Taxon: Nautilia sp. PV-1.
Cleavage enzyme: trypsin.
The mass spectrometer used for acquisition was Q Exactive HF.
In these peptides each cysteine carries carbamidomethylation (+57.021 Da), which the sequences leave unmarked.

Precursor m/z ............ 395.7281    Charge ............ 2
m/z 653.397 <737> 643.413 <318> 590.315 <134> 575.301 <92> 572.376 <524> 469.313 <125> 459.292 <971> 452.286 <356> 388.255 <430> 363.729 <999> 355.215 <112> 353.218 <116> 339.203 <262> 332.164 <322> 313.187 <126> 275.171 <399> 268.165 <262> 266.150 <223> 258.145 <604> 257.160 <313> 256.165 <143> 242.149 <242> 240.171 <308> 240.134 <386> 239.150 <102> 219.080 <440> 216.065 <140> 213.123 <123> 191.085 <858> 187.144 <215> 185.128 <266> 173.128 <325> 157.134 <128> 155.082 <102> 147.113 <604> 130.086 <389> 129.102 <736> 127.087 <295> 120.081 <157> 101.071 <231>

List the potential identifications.
M[+15.9949]AIALQK
Probability correct: 99%

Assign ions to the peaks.
363.73 is precursor-64^2 | 459.29 is y4 | 191.09 is a2 | 129.10 is y1-18 | 147.11 is y1 | 258.15 is y2-17 | 572.38 is y5 | 219.08 is b2 | 388.26 is y3 | 275.17 is y2 | 130.09 is y1-17 | 452.29 is b5-64 | 332.16 is b3 | 643.41 is y6 | 257.16 is y2-18 | 185.13 is internal AI | 268.17 is b3-64 | 339.20 is b4-64 | 242.15 is internal LQ | 101.07 is imm Q | 256.17 is internal AIA | 157.13 is internal AI-28 | 313.19 is internal ALQ | 155.08 is b2-64

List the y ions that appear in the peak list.
y1, y2, y3, y4, y5 and y6.

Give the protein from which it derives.
Elongation factor G (fusA, B9L7K0, Nautilia profundicola), residues 424 to 430.